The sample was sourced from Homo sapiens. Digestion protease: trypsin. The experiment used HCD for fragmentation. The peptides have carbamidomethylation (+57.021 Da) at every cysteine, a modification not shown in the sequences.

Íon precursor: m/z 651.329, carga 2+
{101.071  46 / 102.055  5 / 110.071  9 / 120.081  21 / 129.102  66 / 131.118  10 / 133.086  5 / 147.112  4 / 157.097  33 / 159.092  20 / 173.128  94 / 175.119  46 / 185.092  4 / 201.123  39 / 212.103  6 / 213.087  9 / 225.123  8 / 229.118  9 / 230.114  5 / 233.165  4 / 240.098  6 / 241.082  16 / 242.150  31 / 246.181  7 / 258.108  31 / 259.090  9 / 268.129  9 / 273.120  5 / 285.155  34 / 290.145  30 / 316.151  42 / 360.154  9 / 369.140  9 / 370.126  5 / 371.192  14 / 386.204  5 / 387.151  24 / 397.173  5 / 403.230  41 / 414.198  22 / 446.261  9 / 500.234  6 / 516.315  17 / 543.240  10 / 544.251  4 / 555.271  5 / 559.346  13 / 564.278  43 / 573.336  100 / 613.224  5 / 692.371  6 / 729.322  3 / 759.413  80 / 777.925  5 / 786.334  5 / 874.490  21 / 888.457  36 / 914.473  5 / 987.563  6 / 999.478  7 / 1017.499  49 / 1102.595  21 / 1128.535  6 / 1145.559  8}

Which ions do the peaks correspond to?
ion	m/z
y1	175.119
y2	290.145
y3	403.230
y4	516.315
y5	573.336
y6	759.413
y7	888.457
y8	1017.499
y9	1145.559
b1	157.097
b2	285.155
b3	414.198
b4	543.240
b5	729.322
b6	786.334
y2-NH3	273.120
y9-NH3	1128.535
y9-H2O++	564.278
b2-NH3	268.129
b3-NH3	397.173
a1	129.102
a3	386.204
int. LD-CO	201.123
int. LD	229.118
int. QE-CO	230.114
int. QE-H2O	240.098
int. QE	258.108
int. QEE-H2O	369.140
int. QEE	387.151
imm Q	101.071
imm E	102.055
imm W	159.092

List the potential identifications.
(+43.01)-IQEEWGLLDR
Estimated probability: 0.99

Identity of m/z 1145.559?
The peak at m/z 1145.559 is assigned to y9, which represents the last 9 residues (QEEWGLLDR), charge 1+.

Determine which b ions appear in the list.
b1, b2, b3, b4, b5 and b6.

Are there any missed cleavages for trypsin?
Missed cleavages: none.

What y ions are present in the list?
y1, y2, y3, y4, y5, y6, y7, y8 and y9.